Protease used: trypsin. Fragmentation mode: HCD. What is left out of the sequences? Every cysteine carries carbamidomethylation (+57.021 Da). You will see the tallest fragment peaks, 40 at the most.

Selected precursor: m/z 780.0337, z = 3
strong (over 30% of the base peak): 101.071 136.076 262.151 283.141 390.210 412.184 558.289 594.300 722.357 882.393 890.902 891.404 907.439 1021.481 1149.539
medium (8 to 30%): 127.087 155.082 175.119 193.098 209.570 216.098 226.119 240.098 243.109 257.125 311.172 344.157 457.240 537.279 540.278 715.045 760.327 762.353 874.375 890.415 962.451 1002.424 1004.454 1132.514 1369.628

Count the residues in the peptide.
21 residues in total.

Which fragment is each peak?
101.07 = Imm-Q, 127.09 = internal PG-28, 136.08 = Imm-Y, 155.08 = internal PG, 175.12 = y1, 216.10 = internal SQ, 243.11 = internal QN, 257.13 = internal QQ, 262.15 = y2, 283.14 = internal PGQ, 311.17 = b3-18, 344.16 = internal SQQ, 390.21 = y3, 412.18 = internal PGQE, 457.24 = b4, 537.28 = y4, 540.28 = b5-18, 558.29 = b5, 594.30 = y5, 722.36 = y6, 762.35 = y7-17, 882.39 = y16-17^2+, 890.42 = y8-17, 890.90 = y16^2+, 891.40 = y16^2+ 13C, 907.44 = y8, 1004.45 = y9-17, 1021.48 = y9, 1132.51 = y10-17, 1149.54 = y10, 1369.63 = y12

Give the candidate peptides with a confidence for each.
LSQQTPGQEGYQNQGQGFQSR
Posterior probability: 0.99